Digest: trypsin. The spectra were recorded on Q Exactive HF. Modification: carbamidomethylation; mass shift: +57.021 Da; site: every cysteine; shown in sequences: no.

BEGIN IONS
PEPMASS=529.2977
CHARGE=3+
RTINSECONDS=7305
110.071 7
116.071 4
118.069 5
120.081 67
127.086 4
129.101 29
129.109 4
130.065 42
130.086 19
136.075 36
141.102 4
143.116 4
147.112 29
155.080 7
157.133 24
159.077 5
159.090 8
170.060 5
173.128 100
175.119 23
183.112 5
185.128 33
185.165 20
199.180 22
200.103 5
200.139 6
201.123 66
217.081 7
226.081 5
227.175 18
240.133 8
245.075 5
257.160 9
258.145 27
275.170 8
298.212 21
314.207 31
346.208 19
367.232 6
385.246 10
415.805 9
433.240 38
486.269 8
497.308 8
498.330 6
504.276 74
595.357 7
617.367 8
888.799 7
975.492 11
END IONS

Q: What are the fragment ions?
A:
mz,ion
147.112,y1
275.170,y2
346.208,y3
433.240,y4
504.276,y5
617.367,y6
975.492,y9
201.123,b2
314.207,b3
385.246,b4
498.330,b5
129.101,y1-H2O
130.086,y1-NH3
257.160,y2-H2O
258.145,y2-NH3
486.269,y5-H2O
183.112,b2-H2O
367.232,b4-H2O
173.128,a2
157.133,int. LA-CO
159.077,int. AS
185.128,int. LA
199.180,int. LL-CO
200.103,int. AQ
217.081,int. DE-CO
227.175,int. LL
245.075,int. DE
298.212,int. LLA

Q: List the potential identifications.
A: SLLALLDENIASAQK (99%)

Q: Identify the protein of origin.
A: Uncharacterized protein (LOC100775621, I1LGM0), residues 205 to 219.